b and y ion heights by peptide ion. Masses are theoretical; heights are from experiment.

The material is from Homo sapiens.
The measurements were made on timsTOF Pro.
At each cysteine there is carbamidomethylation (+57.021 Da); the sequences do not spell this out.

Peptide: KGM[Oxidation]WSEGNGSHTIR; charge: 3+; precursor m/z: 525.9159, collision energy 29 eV
1057.502(230) [y10]
841.427(579) [y8]
784.406(380) [y7]
735.313(220) [b6]
670.363(220) [y6]
622.294(999) [y11²⁺]
613.342(400) [y5]
606.270(859) [b5]
526.310(490) [y4]
519.238(539) [b4]
389.251(669) [y3]
335.685(729) [y6²⁺]
307.174(799) [y5²⁺]
263.658(659) [y4²⁺]

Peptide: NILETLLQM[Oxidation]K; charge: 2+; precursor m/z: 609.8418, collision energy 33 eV
991.549(847) [y8]
925.535(538) [b8]
878.465(958) [y7]
749.423(710) [y6]
648.375(593) [y5]
571.309(482) [b5]
535.291(544) [y4]
470.261(358) [b4]
422.207(813) [y3]
341.218(999) [b3]
294.148(455) [y2]
228.134(496) [b2]

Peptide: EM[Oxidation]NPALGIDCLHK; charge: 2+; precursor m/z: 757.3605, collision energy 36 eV
1237.636(52) [y11]
1123.593(487) [y10]
1026.540(368) [y9]
955.503(569) [y8]
842.419(756) [y7]
842.408(336) [b8]
785.397(368) [y6]
729.324(186) [b7]
672.313(999) [y5]
672.302(543) [b6]
559.218(585) [b5]
557.286(404) [y4]
488.181(238) [b4]
397.256(212) [y3]
391.128(513) [b3]
284.172(171) [y2]
277.085(440) [b2]

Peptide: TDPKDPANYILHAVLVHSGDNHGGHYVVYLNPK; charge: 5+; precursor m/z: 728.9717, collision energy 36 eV
1246.658(262) [y11]
1228.621(166) [b11]
1138.582(339) [y21²⁺]
1115.537(268) [b10]
1103.064(399) [y20²⁺]
1053.529(345) [y19²⁺]
1002.453(208) [b9]
996.987(446) [y18²⁺]
995.556(440) [y8]
947.453(214) [y17²⁺]
878.924(345) [y16²⁺]
874.473(285) [b16²⁺]
839.389(999) [b8]
835.408(387) [y15²⁺]
832.493(809) [y7]
824.938(256) [b15²⁺]
749.383(500) [y13²⁺]
733.424(470) [y6]
725.346(161) [b7]
718.862(351) [b13²⁺]
683.344(59) [b12²⁺]
654.309(125) [b6]
634.356(701) [y5]
623.833(291) [y11²⁺]
614.814(363) [b11²⁺]
595.322(262) [y10²⁺]
566.811(392) [y9²⁺]
558.272(202) [b10²⁺]
557.257(630) [b5]
498.282(357) [y8²⁺]
471.293(303) [y4]
358.208(690) [y3]
244.166(690) [y2]
217.082(291) [b2]

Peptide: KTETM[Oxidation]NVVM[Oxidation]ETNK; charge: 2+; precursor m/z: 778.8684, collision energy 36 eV
1327.587(230) [y11]
1296.581(79) [b11]
1198.544(182) [y10]
1195.533(333) [b10]
1097.497(420) [y9]
950.461(452) [y8]
919.455(341) [b8]
836.418(634) [y7]
820.387(642) [b7]
737.350(507) [y6]
721.319(579) [b6]
638.281(912) [y5]
607.276(642) [b5]
491.246(460) [y4]
460.240(602) [b4]
362.203(555) [y3]
359.193(365) [b3]
261.156(999) [y2]
230.150(745) [b2]

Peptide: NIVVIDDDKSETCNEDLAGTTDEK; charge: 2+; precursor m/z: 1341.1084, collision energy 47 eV
834.420(770) [y8]
769.409(426) [b7]
650.299(688) [y6]
492.230(770) [y4]
426.271(737) [b4]
276.155(999) [y2]

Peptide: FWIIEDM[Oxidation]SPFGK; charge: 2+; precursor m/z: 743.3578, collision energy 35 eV
1152.561(148) [y10]
1039.476(153) [y9]
1038.460(91) [b8]
951.428(56) [b7]
926.392(282) [y8]
797.350(269) [y7]
689.366(150) [b5]
682.323(132) [y6]
560.323(137) [b4]
535.287(223) [y5]
448.255(395) [y4]
447.239(258) [b3]
334.155(999) [b2]
204.134(113) [y2]

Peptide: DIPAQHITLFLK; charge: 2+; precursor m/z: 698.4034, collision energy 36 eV
1249.694(529) [b11]
1167.688(178) [y10]
1136.610(583) [b10]
1070.636(339) [y9]
999.599(369) [y8]
989.541(285) [b9]
876.457(172) [b8]
871.540(464) [y7]
775.410(220) [b7]
734.481(190) [y6]
662.326(387) [b6]
621.397(999) [y5]
525.267(511) [b5]
520.349(488) [y4]
407.265(547) [y3]
260.197(238) [y2]
229.118(339) [b2]

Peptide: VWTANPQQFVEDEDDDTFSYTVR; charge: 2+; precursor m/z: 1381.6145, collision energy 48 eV
1347.570(406) [y11]
1300.632(187) [b11]
988.473(671) [y8]
925.453(531) [b8]
797.394(905) [b7]
772.399(671) [y6]
572.283(999) [b5]
538.298(749) [y4]
458.240(874) [b4]
387.203(172) [b3]
375.235(999) [y3]

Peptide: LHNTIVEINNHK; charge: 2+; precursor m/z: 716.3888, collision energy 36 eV
1181.627(507) [y10]
1148.606(208) [b10]
1067.584(248) [y9]
1034.563(208) [b9]
966.537(268) [y8]
920.520(165) [b8]
853.453(224) [y7]
807.436(232) [b7]
754.384(173) [y6]
678.393(260) [b6]
625.342(303) [y5]
579.325(342) [b5]
512.258(547) [y4]
466.241(999) [b4]
398.215(240) [y3]
365.193(358) [b3]
284.172(205) [y2]
251.150(452) [b2]

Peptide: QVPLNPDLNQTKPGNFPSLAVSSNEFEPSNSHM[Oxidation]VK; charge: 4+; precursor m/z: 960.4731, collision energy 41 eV
1538.246(351) [y28²⁺]
1434.632(869) [y12]
1324.669(175) [b25²⁺]
1246.082(397) [y23²⁺]
1191.546(351) [y10]
1044.478(76) [y9]
946.446(762) [y17²⁺]
915.435(297) [y8]
889.904(336) [y16²⁺]
877.478(84) [b8]
854.386(709) [y15²⁺]
818.383(488) [y7]
804.852(526) [y14²⁺]
764.394(778) [b7]
761.336(175) [y13²⁺]
731.350(488) [y6]
660.798(435) [y11²⁺]
617.308(389) [y5]
552.314(328) [b5]
530.276(389) [y4]
458.221(999) [y8²⁺]
393.217(191) [y3]
325.187(404) [b3]
228.134(275) [b2]

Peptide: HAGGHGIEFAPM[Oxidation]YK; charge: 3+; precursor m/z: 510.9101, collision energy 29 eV
977.459(266) [b10]
906.422(119) [b9]
901.412(362) [y7]
772.370(261) [y6]
759.353(202) [b8]
630.311(243) [b7]
625.301(197) [y5]
554.264(289) [y4]
537.759(536) [b11²⁺]
517.227(449) [b6]
489.233(289) [b10²⁺]
460.205(298) [b5]
323.146(170) [b4]
310.176(234) [y2]
266.125(247) [b3]
230.606(999) [b5²⁺]